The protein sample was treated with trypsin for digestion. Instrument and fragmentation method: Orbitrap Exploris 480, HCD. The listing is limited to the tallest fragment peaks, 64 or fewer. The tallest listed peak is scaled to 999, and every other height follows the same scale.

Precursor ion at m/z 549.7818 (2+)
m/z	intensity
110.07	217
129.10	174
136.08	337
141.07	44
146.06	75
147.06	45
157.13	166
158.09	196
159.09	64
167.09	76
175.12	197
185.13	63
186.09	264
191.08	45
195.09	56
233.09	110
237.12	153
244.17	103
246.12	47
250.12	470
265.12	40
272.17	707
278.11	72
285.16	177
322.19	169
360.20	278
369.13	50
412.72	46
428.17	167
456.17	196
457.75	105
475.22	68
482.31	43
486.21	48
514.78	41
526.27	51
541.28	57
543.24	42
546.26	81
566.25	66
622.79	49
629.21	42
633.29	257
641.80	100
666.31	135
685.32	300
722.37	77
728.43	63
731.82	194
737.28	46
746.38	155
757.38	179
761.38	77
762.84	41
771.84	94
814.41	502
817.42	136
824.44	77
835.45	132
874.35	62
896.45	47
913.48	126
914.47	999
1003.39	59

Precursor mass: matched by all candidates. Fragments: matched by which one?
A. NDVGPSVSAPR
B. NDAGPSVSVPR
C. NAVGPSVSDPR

Candidate C: NAVGPSVSDPR.

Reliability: 0.99
Fragment ions: 158.09 a2, 175.12 y1, 186.09 b2, 272.17 y2, 285.16 b3, 526.27 b6, 757.38 y7, 814.41 y8, 896.45 y9-NH3, 913.48 y9